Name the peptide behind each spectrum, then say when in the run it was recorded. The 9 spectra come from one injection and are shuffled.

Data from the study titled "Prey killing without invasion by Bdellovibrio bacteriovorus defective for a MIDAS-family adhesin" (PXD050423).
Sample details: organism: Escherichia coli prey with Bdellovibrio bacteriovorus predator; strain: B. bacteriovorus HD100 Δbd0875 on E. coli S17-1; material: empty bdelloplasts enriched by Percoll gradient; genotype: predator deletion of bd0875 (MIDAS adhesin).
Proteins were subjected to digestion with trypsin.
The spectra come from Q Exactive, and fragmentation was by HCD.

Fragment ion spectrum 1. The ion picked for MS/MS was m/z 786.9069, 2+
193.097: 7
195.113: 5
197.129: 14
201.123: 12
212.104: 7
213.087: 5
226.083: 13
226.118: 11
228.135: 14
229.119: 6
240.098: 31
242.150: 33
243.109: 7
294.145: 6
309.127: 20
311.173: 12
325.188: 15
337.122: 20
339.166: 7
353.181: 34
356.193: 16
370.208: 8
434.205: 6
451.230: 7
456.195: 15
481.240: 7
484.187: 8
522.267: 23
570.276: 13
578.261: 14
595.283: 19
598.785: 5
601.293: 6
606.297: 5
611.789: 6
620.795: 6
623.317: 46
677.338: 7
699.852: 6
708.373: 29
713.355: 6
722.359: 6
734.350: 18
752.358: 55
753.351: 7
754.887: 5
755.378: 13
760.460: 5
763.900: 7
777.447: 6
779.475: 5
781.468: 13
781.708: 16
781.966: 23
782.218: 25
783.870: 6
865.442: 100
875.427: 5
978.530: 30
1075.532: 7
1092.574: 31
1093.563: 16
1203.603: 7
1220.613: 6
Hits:
#1 (pyro)-QQLQNIIETAFER (99%)
Ions assigned: 212.104 (a2) | 228.135 (int(NI)) | 240.098 (b2) | 242.150 (int(QL)) | 243.109 (int(QN)) | 325.188 (a3) | 353.181 (b3) | 356.193 (int(LQN)) | 370.208 (int(QLQ)) | 434.205 (y3-NH3) | 451.230 (y3) | 481.240 (b4) | 522.267 (y4) | 578.261 (b5-NH3) | 595.283 (b5) | 606.297 (y5-NH3) | 623.317 (y5) | 708.373 (b6) | 734.350 (y6-H2O) | 752.358 (y6) | 865.442 (y7) | 978.530 (y8) | 1075.532 (y9-NH3) | 1092.574 (y9) | 1203.603 (y10-NH3)
Elution time: 127.3 minutes

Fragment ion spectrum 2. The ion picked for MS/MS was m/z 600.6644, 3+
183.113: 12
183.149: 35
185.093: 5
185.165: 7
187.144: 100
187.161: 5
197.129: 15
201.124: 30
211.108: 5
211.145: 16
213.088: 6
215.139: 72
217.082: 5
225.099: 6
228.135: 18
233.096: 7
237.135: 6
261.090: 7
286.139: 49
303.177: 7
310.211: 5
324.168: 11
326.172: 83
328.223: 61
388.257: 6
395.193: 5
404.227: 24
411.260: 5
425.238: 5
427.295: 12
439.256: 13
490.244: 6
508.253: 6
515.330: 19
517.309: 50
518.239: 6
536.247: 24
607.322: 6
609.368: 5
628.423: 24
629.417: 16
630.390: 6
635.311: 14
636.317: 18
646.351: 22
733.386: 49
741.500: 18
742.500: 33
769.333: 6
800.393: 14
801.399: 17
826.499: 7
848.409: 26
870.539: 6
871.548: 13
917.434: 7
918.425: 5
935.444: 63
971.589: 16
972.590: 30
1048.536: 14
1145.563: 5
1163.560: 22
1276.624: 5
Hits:
#1 TILVPIDISDSELTQR (99%)
Ions assigned: 183.113 (int(IS-H2O)) | 183.149 (int(PI-CO)) | 187.144 (a2) | 197.129 (b2-H2O) | 201.124 (int(IS)) | 211.145 (int(PI)) | 215.139 (b2) | 217.082 (int(SE)) | 303.177 (y2) | 310.211 (b3-H2O) | 326.172 (int(PID)) | 328.223 (b3) | 404.227 (y3) | 425.238 (int(VPID)) | 427.295 (b4) | 439.256 (int(PIDI)) | 517.309 (y4) | 646.351 (y5) | 733.386 (y6) | 848.409 (y7) | 917.434 (y8-H2O) | 918.425 (y8-NH3) | 935.444 (y8) | 1048.536 (y9) | 1163.560 (y10) | 1276.624 (y11)
Elution time: 83.5 minutes

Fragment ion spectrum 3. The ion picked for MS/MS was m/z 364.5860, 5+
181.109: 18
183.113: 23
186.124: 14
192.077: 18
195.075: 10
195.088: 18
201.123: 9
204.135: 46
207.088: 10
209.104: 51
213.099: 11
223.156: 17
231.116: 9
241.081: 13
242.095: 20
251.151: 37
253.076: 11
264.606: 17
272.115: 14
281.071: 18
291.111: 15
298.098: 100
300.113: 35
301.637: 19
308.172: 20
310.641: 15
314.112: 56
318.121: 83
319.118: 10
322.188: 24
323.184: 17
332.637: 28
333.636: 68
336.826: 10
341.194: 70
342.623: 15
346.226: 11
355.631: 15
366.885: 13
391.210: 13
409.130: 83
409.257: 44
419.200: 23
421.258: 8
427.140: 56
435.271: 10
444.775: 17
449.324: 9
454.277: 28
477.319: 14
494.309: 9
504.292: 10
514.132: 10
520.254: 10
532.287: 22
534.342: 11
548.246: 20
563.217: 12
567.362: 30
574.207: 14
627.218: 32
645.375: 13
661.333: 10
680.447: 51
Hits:
#1 HC(cam)EFEEVAHLLIHGK (99%)
Ions assigned: 186.124 (y2-H2O) | 204.135 (y2) | 298.098 (b2) | 308.172 (int(VAH)) | 322.188 (int(AHL)) | 323.184 (y3-H2O) | 341.194 (y3) | 409.130 (b3-H2O) | 409.257 (y7²⁺) | 421.258 (int(VAHL)) | 427.140 (b3) | 435.271 (int(AHLL)) | 444.775 (y8²⁺) | 454.277 (y4) | 477.319 (int(HLLI)) | 494.309 (y9²⁺) | 567.362 (y5) | 574.207 (b4) | 680.447 (y6)
Elution time: 52.5 minutes

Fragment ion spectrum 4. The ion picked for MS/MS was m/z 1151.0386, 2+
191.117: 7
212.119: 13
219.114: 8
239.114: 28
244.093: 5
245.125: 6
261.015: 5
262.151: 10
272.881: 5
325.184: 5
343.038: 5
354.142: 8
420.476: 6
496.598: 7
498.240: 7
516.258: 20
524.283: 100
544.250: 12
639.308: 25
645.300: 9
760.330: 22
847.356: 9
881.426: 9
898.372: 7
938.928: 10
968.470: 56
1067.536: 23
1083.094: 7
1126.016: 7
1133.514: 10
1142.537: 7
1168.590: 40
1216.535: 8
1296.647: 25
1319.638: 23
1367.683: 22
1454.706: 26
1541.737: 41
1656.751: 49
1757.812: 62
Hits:
#1 FASTHTDSSAQTVSLEDYVSR (99%)
Ions assigned: 191.117 (a2) | 219.114 (b2) | 239.114 (int(TH)) | 245.125 (y2-NH3) | 262.151 (y2) | 354.142 (int(HTD)) | 516.258 (a5) | 524.283 (y4) | 544.250 (b5) | 639.308 (y5) | 645.300 (b6) | 760.330 (b7) | 847.356 (b8) | 881.426 (y7) | 938.928 (y17-H2O²⁺) | 968.470 (y8) | 1067.536 (y9) | 1142.537 (parent-NH3²⁺) | 1168.590 (y10) | 1216.535 (b12-H2O) | 1296.647 (y11) | 1367.683 (y12) | 1454.706 (y13) | 1541.737 (y14) | 1656.751 (y15) | 1757.812 (y16)
Elution time: 32.2 minutes

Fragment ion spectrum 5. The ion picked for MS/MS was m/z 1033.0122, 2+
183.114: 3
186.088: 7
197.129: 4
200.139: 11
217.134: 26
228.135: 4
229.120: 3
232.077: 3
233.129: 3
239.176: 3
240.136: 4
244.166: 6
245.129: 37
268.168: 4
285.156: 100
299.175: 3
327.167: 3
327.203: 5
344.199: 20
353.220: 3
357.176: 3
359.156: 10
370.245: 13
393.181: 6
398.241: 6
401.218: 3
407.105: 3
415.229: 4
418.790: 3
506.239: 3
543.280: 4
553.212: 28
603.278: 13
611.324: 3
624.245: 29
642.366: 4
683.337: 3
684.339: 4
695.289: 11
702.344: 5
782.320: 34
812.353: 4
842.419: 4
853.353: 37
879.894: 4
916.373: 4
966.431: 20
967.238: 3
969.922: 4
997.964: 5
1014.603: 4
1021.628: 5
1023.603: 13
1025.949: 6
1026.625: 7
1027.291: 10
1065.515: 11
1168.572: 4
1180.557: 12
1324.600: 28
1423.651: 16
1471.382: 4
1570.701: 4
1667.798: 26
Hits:
#1 VANLPFVGSDVLASAAC(cam)MDK (99%)
Ions assigned: 186.088 (int(AN)) | 200.139 (int(NL-CO)) | 217.134 (int(PF-CO)) | 228.135 (int(NL)) | 232.077 (int(AC(cam))) | 245.129 (int(PF)) | 285.156 (b3) | 299.175 (int(ANL)) | 344.199 (int(PFV)) | 359.156 (int(VGSD)) | 370.245 (a4) | 393.181 (y3) | 398.241 (b4) | 401.218 (int(PFVG)) | 407.105 (int(C(cam)MD)) | 553.212 (y4) | 603.278 (int(PFVGSD)) | 624.245 (y5) | 642.366 (b6) | 695.289 (y6) | 782.320 (y7) | 853.353 (y8) | 966.431 (y9) | 1065.515 (y10) | 1180.557 (y11) | 1324.600 (y13) | 1423.651 (y14) | 1570.701 (y15) | 1667.798 (y16)
Elution time: 93.6 minutes

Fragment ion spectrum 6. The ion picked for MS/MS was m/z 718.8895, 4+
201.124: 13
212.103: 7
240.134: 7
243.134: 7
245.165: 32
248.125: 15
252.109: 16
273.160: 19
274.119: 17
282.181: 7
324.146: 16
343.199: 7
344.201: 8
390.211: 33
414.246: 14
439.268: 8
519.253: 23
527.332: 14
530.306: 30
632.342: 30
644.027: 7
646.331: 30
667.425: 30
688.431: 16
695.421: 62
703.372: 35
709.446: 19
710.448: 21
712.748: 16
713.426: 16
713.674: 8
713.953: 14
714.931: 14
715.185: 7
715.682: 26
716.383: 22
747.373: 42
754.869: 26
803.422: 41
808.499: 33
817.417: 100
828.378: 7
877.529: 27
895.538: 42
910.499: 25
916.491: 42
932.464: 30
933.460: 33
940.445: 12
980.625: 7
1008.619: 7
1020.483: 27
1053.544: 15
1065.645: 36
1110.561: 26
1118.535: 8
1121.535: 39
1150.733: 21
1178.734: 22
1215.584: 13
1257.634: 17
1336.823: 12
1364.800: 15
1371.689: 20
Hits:
#1 SGLRLPALSLGLWHNFGHVNALESQR (99%)
Ions assigned: 201.124 (int(LS)) | 240.134 (b3-H2O) | 243.134 (int(LE)) | 252.109 (int(HN)) | 282.181 (int(LPA)) | 324.146 (int(WH)) | 390.211 (y3) | 414.246 (b4) | 439.268 (b9-H2O²⁺) | 519.253 (y4) | 527.332 (b5) | 632.342 (y5) | 667.425 (a7) | 695.421 (b7) | 703.372 (y6) | 754.869 (y13²⁺) | 808.499 (b8) | 817.417 (y7) | 877.529 (b9-H2O) | 895.538 (b9) | 910.499 (b17²⁺) | 916.491 (y8) | 980.625 (a10) | 1008.619 (b10) | 1053.544 (y9) | 1065.645 (b11) | 1110.561 (y10) | 1150.733 (a12) | 1178.734 (b12) | 1257.634 (y11) | 1364.800 (b13) | 1371.689 (y12)
Elution time: 89.8 minutes

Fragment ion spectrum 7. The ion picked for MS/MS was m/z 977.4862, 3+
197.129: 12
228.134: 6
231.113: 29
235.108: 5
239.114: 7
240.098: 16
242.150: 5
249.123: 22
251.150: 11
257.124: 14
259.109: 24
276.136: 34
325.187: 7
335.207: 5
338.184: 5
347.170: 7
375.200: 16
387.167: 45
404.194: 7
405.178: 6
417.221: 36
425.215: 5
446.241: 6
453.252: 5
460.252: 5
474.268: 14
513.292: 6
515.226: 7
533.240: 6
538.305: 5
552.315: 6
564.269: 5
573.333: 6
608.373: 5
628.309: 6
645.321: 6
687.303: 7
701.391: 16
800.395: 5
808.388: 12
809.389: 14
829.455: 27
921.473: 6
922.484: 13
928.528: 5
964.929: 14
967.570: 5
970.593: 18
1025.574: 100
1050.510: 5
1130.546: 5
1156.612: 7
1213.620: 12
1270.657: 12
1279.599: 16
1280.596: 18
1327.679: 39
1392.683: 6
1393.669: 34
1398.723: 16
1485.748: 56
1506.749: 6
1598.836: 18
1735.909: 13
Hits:
#1 EFQQLDFSSLHLSAGGGMPVQQVVAER (99%)
Ions assigned: 197.129 (int(PV)) | 228.134 (int(VQ)) | 235.108 (int(FS)) | 242.150 (int(QL)) | 249.123 (a2) | 251.150 (int(LH)) | 257.124 (int(QQ)) | 259.109 (b2-H2O) | 276.136 (int(FQ)) | 325.187 (int(PVQ)) | 338.184 (int(SLH)) | 375.200 (y3) | 387.167 (b3-H2O) | 404.194 (int(FQQ)) | 405.178 (b3) | 425.215 (int(SSLH)) | 474.268 (y4) | 513.292 (y9²⁺) | 515.226 (b4-H2O) | 533.240 (b4) | 552.315 (int(PVQQV)) | 573.333 (y5) | 628.309 (b5-H2O) | 701.391 (y6) | 829.455 (y7) | 928.528 (y8) | 1025.574 (y9) | 1156.612 (y10) | 1270.657 (y12) | 1327.679 (y13) | 1392.683 (y26-NH3²⁺) | 1398.723 (y14) | 1485.748 (y15) | 1598.836 (y16) | 1735.909 (y17)
Elution time: 85.7 minutes

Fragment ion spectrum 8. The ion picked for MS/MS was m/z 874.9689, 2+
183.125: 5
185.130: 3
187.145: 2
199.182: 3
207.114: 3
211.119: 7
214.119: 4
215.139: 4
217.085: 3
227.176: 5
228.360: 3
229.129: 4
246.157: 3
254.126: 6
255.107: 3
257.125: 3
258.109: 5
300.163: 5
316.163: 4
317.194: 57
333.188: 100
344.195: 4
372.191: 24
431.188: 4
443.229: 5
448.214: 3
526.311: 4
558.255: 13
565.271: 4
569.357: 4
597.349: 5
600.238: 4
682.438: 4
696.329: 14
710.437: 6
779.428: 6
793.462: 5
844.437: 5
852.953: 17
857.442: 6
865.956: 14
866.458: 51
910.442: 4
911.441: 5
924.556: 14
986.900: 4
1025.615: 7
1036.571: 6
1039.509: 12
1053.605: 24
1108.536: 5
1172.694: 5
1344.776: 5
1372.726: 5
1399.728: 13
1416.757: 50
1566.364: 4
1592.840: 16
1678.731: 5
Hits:
#1 RAIANAITLEFTDGTR (99%)
Ions assigned: 185.130 (int(AI)) | 187.145 (int(IT-CO)) | 211.119 (b2-NH3) | 215.139 (int(IT)) | 257.125 (int(ANA)) | 316.163 (y3-NH3) | 333.188 (y3) | 431.188 (y4-NH3) | 448.214 (y4) | 526.311 (b5) | 569.357 (a6) | 597.349 (b6) | 682.438 (a7) | 696.329 (y6) | 710.437 (b7) | 793.462 (b8-H2O) | 865.956 (parent-H2O²⁺) | 866.458 (parent-NH3²⁺) | 924.556 (b9) | 1025.615 (a10) | 1036.571 (b10-NH3) | 1039.509 (y9) | 1053.605 (b10) | 1399.728 (b13-NH3) | 1416.757 (b13) | 1592.840 (y15)
Elution time: 44.8 minutes

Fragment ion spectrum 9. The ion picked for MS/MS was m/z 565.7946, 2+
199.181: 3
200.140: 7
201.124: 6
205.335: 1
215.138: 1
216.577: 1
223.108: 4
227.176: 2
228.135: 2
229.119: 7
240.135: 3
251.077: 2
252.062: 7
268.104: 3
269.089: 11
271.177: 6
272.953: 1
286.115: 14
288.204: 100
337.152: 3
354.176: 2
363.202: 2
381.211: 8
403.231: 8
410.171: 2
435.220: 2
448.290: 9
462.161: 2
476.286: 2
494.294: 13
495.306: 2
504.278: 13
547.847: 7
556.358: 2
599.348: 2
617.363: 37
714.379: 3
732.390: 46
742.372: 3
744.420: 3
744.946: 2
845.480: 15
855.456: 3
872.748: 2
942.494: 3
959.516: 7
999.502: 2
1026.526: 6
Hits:
#1 NGNIDLTDLR (99%)
Ions assigned: 200.140 (int(NI-CO)) | 201.124 (int(ID-CO)) | 215.138 (int(LT)) | 228.135 (int(NI)) | 229.119 (int(ID)) | 268.104 (b3-H2O) | 269.089 (b3-NH3) | 271.177 (y2-NH3) | 286.115 (b3) | 288.204 (y2) | 403.231 (y3) | 504.278 (y4) | 599.348 (y5-H2O) | 617.363 (y5) | 714.379 (y6-H2O) | 732.390 (y6) | 845.480 (y7) | 942.494 (y8-NH3) | 959.516 (y8)
Elution time: 32.9 minutes